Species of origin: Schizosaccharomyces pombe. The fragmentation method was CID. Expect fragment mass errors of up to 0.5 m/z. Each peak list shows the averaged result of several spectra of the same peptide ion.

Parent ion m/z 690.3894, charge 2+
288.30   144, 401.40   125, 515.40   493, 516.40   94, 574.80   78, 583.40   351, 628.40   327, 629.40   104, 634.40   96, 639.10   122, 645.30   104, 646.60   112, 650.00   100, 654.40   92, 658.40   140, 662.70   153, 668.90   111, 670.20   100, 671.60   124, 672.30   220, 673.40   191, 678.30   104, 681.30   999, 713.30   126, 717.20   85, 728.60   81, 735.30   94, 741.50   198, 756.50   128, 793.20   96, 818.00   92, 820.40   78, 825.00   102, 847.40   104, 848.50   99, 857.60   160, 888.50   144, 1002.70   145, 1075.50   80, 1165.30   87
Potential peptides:
* LTYNM(ox)ILNLLR (99%)
PTMs: oxidation on M5 | Molecular formula: C62H106N16O17S | Explained intensity: 53% | Order not shown by the fragments: L1-T2, L10-R11
Peaks accounted for:
mz,ion
288.30,y2
401.40,y3
515.40,y4
628.40,y5
741.50,y6
888.50,y7
1002.70,y8
583.40,y9 2+
735.30,b6-NH3
847.40,b7-H2O
1075.50,b9-NH3
681.30,precursor-H2O 2+
516.40,y4 iso1
629.40,y5 iso1